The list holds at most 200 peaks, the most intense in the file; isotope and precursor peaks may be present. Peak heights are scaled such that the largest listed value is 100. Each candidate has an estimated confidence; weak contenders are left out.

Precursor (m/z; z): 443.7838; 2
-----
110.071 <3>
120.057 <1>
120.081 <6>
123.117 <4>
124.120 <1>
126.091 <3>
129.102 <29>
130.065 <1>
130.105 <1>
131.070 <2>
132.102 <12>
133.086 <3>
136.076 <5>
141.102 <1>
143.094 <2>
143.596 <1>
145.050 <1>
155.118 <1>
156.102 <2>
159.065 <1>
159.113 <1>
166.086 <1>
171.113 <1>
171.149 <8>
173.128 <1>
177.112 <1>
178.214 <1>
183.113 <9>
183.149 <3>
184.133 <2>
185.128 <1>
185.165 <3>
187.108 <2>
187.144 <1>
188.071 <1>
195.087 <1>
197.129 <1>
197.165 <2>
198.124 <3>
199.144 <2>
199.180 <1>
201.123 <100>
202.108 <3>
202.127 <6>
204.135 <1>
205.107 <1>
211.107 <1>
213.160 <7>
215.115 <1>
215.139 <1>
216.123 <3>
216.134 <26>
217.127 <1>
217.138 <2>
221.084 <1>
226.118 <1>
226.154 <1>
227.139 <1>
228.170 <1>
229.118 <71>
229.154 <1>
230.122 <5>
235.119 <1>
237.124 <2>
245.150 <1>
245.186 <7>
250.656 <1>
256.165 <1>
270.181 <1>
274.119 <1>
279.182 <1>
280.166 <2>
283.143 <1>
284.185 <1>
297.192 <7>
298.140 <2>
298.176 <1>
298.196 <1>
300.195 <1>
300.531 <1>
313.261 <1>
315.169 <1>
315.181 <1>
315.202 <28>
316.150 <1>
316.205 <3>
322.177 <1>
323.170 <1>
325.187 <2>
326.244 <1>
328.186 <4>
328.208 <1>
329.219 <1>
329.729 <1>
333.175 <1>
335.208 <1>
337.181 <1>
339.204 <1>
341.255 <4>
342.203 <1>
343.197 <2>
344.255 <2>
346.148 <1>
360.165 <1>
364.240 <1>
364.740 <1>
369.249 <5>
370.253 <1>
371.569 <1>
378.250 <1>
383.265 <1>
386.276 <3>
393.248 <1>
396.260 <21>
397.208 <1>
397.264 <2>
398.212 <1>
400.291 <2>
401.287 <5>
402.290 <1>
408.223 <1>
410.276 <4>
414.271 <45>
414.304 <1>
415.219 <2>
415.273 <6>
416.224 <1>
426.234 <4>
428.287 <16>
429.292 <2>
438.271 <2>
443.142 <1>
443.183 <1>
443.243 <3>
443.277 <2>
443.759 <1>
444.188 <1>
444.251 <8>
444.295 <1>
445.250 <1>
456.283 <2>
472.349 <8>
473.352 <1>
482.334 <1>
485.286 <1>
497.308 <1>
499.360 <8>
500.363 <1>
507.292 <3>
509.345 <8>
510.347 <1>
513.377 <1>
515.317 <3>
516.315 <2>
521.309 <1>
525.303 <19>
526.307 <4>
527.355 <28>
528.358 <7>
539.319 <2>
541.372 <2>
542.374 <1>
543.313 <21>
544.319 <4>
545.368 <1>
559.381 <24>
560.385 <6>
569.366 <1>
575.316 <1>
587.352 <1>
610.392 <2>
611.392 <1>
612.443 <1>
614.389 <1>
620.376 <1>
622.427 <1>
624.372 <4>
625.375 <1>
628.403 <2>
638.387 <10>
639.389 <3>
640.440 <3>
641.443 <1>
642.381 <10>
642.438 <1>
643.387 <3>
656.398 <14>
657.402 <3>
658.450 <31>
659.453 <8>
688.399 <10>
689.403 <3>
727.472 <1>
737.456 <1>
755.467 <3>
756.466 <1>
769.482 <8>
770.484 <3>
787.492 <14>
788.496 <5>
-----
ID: VEVSKVLI
Confidence: 99%
Theoretical neutral mass: 885.5535 Da | Precursor error: -0.5 ppm | Share of listed intensity explained: 62% | Protein: Carbamoyl-phosphate synthase [ammonia], mitochondrial (CPS1, P31327) | Protein's organism: Homo sapiens | Order not shown by the fragments: none
Matched peaks:
  132.102 y1+
  159.113 VS-CO internal
  185.165 VL-CO internal
  187.108 VS internal
  198.124 SK-H2O internal
  201.123 a2+
  202.127 a2+ 13C
  211.107 b2-H2O+
  213.160 VL internal
  216.134 SK internal
  217.138 SK internal 13C
  228.170 KV internal
  229.118 b2+
  230.122 b2+ 13C
  245.186 y2+
  297.192 VSK-H2O internal
  298.140 EVS-H2O internal
  298.196 VSK-H2O internal 13C
  300.195 a3+
  315.202 VSK internal
  316.150 EVS internal
  316.205 VSK internal 13C
  326.244 y3-H2O+
  328.186 b3+
  329.729 y6++
  341.255 KVL internal
  344.255 y3+
  397.208 b4-H2O+
  414.271 VSKV internal
  415.219 b4+
  415.273 VSKV internal 13C
  416.224 b4+ 13C
  428.287 SKVL internal
  429.292 SKVL internal 13C
  472.349 y4+
  473.352 y4+ 13C
  515.317 a5+
  525.303 b5-H2O+
  526.307 b5-H2O+ 13C
  541.372 y5-H2O+
  542.374 y5-H2O+ 13C
  543.313 b5+
  544.319 b5+ 13C
  559.381 y5+
  560.385 y5+ 13C
  614.389 a6+
  624.372 b6-H2O+
  625.375 b6-H2O+ 13C
  640.440 y6-H2O+
  641.443 y6-H2O+ 13C
  642.381 b6+
  643.387 b6+ 13C
  658.450 y6+
  659.453 y6+ 13C
  727.472 a7+
  737.456 b7-H2O+
  755.467 b7+
  756.466 b7+ 13C
  769.482 y7-H2O+
  770.484 y7-H2O+ 13C
  787.492 y7+
  788.496 y7+ 13C

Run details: Organism(s): Homo sapiens. Recorded for this sample: extract: HLA-I bound peptides (immunoprecipitation). Peptides analyzed as is, no protease digest. Tandem mass spectra were obtained on Orbitrap Fusion Lumos by means of HCD fragmentation.